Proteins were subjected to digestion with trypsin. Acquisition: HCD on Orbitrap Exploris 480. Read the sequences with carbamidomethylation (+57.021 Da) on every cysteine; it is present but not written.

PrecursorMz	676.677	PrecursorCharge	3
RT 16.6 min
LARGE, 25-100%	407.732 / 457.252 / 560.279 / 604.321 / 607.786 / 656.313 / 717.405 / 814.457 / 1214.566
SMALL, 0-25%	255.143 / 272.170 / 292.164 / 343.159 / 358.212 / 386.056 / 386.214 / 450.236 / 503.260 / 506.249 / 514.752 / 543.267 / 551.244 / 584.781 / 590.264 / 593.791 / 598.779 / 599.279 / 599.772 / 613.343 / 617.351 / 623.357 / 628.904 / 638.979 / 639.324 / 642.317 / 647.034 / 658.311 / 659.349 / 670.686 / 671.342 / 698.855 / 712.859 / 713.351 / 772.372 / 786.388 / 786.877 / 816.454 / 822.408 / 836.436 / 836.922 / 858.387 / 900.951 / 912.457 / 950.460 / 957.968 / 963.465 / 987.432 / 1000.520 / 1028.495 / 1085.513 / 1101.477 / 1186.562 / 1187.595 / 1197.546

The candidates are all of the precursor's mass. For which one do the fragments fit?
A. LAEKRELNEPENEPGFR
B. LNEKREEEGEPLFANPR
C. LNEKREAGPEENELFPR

Option: B; peptide: LNEKREEEGEPLFANPR.

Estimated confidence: confident
Matched peaks:
272.170  y2
386.214  y3
457.252  y4
604.321  y5
717.405  y6
814.457  y7
407.732  y7(2+)
1000.520  y9
772.372  y13(2+)
836.436  y14(2+)
900.951  y15(2+)
957.968  y16(2+)
638.979  y16(3+)
450.236  b7(2+)
1028.495  b8
514.752  b8(2+)
1085.513  b9
543.267  b9(2+)
1214.566  b10
607.786  b10(2+)
656.313  b11(2+)
712.859  b12(2+)
786.388  b13(2+)
255.143  y2-NH3
623.357  b5-H2O
506.249  b8-NH3(2+)
1197.546  b10-NH3
598.779  b10-H2O(2+)
599.279  b10-NH3(2+)
358.212  internal PLF